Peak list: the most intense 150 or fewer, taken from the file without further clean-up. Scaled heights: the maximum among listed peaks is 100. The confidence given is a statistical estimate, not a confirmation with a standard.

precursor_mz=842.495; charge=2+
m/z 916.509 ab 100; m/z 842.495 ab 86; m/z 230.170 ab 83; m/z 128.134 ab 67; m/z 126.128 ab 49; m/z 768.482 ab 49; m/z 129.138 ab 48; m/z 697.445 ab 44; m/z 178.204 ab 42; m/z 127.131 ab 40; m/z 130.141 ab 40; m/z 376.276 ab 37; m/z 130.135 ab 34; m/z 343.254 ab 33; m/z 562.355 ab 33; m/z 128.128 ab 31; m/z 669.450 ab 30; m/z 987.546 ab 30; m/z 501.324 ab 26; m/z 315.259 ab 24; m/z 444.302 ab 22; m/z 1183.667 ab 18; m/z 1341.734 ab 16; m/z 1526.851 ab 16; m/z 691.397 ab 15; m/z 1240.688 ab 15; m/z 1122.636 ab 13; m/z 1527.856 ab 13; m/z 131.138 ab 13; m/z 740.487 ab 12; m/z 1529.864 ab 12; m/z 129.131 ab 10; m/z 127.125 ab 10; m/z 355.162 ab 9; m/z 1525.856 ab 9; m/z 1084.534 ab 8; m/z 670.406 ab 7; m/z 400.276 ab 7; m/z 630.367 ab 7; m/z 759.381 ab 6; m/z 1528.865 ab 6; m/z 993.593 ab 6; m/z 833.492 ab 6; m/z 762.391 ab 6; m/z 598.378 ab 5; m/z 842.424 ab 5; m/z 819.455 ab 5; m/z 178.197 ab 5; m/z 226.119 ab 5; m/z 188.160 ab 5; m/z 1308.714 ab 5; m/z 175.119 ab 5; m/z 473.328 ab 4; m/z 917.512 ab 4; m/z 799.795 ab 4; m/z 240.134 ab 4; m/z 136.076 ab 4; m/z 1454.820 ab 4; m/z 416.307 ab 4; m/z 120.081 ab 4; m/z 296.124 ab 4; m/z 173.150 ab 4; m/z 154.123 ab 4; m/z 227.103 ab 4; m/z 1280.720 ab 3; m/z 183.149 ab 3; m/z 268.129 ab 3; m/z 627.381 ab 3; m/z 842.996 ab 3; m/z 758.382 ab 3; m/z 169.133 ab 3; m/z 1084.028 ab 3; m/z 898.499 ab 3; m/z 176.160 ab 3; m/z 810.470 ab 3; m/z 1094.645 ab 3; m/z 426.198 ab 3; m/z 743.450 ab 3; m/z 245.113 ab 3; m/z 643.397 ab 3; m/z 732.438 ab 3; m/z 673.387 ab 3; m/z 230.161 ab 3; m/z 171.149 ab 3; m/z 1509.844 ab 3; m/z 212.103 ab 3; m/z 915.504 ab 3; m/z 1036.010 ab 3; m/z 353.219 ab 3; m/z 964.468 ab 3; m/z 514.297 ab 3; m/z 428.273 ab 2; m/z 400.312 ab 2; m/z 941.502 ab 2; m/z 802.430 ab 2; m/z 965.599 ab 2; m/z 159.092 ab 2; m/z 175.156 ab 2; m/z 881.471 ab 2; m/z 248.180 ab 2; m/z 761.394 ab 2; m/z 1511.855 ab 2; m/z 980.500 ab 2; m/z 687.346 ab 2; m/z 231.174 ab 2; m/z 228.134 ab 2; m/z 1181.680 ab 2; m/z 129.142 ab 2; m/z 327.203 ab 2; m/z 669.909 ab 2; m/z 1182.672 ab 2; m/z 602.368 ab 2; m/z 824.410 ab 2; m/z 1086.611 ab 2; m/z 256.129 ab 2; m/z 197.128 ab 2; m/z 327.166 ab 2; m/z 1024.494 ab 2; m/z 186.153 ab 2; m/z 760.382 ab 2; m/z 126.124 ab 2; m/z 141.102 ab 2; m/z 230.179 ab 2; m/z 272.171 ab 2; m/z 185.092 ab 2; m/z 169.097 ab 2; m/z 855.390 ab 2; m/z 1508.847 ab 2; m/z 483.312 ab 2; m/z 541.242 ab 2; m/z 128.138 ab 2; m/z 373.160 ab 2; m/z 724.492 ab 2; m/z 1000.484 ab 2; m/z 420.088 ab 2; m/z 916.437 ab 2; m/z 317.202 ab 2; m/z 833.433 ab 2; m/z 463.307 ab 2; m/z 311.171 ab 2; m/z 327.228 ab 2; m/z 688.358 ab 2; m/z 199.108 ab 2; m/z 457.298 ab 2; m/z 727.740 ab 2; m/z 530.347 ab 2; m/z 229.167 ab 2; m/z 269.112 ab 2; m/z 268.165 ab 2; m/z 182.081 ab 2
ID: [TMT6plex]-LTGPVAPQEWK[TMT6plex], 99%
Bonds covered: 10 of 10 | From protein: Transferrin receptor protein 2 (Tfr2, Q9JKX3) | Species: Mus musculus | Order not shown by the fragments: none
Fragment ions:
- y5, 916.509
- precursor^2, 842.495
- cleaved tag, 230.170
- reporter ion, 128.134
- reporter ion, 126.128
- b6, 768.482
- reporter ion, 129.138
- b5, 697.445
- reporter ion, 127.131
- reporter ion, 130.141
- y1, 376.276
- reporter ion, 130.135
- b1, 343.254
- y2, 562.355
- reporter ion, 128.128
- a5, 669.450
- y6, 987.546
- b3, 501.324
- a1, 315.259
- b2, 444.302
- y8, 1183.667
- y10, 1341.734
- y3, 691.397
- y9, 1240.688
- b9, 1122.636
- reporter ion, 131.138
- a6, 740.487
- reporter ion, 129.131
- reporter ion, 127.125
- int PQE, 355.162
- b8, 993.593
- precursor-18^2, 833.492
- b4, 598.378
- y4, 819.455
- int PQ, 226.119
- b10, 1308.714
- a3, 473.328
- y5 isotope, 917.512
- a2, 416.307
- a10, 1280.720
- precursor^2 isotope, 842.996
- int PV-28, 169.133
- y5-18, 898.499
- a9, 1094.645
- int APQE, 426.198
- y3-18, 673.387
- y4-17, 802.430
- a8, 965.599
- imm. W, 159.092
- cleaved tag isotope, 231.174
- reporter ion, 129.142
- y7, 1086.611
- int TGP, 256.129
- int PV, 197.128
- reporter ion, 126.124
- int AP-28, 141.102
- int AP, 169.097
- b3-18, 483.312
- int PQEW, 541.242
- reporter ion, 128.138
- int PVA, 268.165

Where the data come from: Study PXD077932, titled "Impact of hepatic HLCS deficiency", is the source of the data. The sample was sourced from Mus musculus. The sample: run type: fraction series; material: liver; genotype: Hlcs floxed; time: 24 h fasted; tmt mix: eGFP-injected control and iCre-injected Hlcs liver knockout; fraction: 10. Proteins were cut into peptides with trypsin. Fragmentation: HCD; instrument: Orbitrap Fusion Lumos.